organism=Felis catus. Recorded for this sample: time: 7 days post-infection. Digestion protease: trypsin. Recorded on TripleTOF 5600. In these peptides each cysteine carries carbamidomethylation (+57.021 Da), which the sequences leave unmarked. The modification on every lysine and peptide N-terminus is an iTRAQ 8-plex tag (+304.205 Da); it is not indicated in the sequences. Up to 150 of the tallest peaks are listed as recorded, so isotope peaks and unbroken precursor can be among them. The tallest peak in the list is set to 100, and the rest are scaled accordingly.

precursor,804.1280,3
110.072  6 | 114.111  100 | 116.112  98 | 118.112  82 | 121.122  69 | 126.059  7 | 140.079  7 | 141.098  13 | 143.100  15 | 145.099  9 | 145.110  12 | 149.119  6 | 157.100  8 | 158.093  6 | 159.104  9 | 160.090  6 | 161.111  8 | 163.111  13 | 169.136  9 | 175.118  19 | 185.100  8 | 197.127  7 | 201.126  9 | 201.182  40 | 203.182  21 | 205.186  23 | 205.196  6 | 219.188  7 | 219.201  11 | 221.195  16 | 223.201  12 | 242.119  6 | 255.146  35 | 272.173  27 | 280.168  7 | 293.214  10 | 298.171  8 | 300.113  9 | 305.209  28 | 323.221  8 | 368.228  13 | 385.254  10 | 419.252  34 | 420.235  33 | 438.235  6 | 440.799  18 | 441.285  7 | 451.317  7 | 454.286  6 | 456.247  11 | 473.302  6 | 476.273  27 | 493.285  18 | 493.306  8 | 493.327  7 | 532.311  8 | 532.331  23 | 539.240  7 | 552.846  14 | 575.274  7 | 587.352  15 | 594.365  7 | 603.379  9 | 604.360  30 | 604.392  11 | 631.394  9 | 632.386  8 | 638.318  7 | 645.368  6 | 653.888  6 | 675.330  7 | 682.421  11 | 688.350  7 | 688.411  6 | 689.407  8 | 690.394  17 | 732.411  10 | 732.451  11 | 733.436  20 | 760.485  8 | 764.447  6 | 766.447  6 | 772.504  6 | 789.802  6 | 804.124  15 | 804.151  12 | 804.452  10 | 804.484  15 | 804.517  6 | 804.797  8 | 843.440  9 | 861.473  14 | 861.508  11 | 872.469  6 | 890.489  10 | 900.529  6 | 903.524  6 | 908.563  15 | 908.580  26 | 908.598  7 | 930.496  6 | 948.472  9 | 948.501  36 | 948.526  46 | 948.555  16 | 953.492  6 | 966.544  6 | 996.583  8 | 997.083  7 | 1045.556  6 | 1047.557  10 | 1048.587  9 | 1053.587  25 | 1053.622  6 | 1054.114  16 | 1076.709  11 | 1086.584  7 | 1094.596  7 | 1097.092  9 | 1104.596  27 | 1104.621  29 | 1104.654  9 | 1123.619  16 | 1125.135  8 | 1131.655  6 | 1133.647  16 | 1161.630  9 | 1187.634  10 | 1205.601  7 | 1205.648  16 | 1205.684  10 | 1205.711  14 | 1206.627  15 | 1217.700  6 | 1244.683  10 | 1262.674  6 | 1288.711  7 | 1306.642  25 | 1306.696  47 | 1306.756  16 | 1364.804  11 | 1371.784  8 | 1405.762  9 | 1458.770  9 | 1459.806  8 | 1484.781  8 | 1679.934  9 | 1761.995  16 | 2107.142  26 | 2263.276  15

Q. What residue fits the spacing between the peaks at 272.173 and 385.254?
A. The spacing comes out at 113.081. That corresponds to leucine or isoleucine (L/I), residue mass 113.084.

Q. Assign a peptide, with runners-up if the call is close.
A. NGKPVTTGVSETVFLPR - very high, 99%

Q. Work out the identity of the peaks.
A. 114.111 tag reporter; 116.112 tag reporter; 118.112 tag reporter; 121.122 tag reporter; 1306.696 y12; 948.526 y8; 255.146 y2-NH3; 419.252 b1; 305.209 whole tag; 272.173 y2; 1104.596 y10; 476.273 b2; 908.580 b3; 532.331 y4; 175.118 y1; 1205.648 y11; 1761.995 b12-H2O; 552.846 b5²⁺; 861.473 y7; 368.228 y3-NH3; 682.421 b8²⁺; 732.451 y6; 456.247 PVTTG internal; 385.254 y3; 1187.634 y11-H2O; 890.489 b12²⁺; 603.379 b6²⁺; 631.394 y5; 1405.762 y13; 996.583 y16²⁺; 1484.781 y14-H2O; 997.083 y16²⁺ isotope; 1086.584 y10-H2O; 594.365 b6-H2O²⁺; 930.496 y8-H2O; 158.093 y1-NH3; 653.888 b7²⁺; 766.447 b10-H2O²⁺

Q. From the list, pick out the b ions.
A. b1, b2, b3, b5, b6, b7, b8 and b12.